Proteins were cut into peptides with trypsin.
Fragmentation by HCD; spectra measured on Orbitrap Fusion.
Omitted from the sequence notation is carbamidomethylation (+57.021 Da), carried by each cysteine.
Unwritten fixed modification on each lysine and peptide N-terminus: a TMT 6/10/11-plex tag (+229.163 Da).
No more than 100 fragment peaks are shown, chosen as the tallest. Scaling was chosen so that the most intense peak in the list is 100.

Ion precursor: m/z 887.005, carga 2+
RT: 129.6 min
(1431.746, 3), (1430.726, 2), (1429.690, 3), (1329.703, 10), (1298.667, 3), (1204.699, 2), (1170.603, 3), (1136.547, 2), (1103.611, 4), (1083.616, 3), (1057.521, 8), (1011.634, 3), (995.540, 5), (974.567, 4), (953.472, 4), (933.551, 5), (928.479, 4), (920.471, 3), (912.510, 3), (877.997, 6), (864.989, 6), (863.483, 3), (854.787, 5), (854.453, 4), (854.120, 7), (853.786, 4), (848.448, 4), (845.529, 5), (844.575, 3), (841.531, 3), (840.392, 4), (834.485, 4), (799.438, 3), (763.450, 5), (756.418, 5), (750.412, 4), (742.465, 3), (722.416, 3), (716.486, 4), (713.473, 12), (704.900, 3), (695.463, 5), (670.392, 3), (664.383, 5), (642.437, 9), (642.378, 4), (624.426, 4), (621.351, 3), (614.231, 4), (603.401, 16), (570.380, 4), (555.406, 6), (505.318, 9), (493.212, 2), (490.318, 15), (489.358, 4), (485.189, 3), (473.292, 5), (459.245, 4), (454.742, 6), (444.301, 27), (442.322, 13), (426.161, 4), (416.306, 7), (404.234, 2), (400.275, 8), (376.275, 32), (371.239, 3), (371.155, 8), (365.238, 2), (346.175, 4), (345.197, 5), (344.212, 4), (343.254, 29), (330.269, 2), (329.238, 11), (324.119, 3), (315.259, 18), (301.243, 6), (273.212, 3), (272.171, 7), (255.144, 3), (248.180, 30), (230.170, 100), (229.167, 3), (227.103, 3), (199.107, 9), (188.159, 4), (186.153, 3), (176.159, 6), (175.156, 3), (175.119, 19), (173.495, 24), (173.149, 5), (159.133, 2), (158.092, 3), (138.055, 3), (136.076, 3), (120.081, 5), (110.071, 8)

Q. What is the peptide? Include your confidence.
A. LTPEEEEILNK
How sure: very high, 99%

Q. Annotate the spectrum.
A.
mz,ion
376.275,y1
490.318,y2
603.401,y3
716.486,y4
845.529,y5
974.567,y6
1103.611,y7
1329.703,y9
343.254,b1
444.301,b2
670.392,b4
799.438,b5
928.479,b6
1057.521,b7
1170.603,b8
473.292,y2-NH3
315.259,a1
416.306,a2
877.997,prec-H2O^2
485.189,int. PEEE
614.231,int. PEEEE
230.170,whole tag
Apparently also in the isolation window: DSSSSFLFSSEVPR, charge 2, m/z 887.45; its peaks: y1 175.119, y2 272.171, y3 371.239, b6 840.392, b7 953.472, y13 1429.690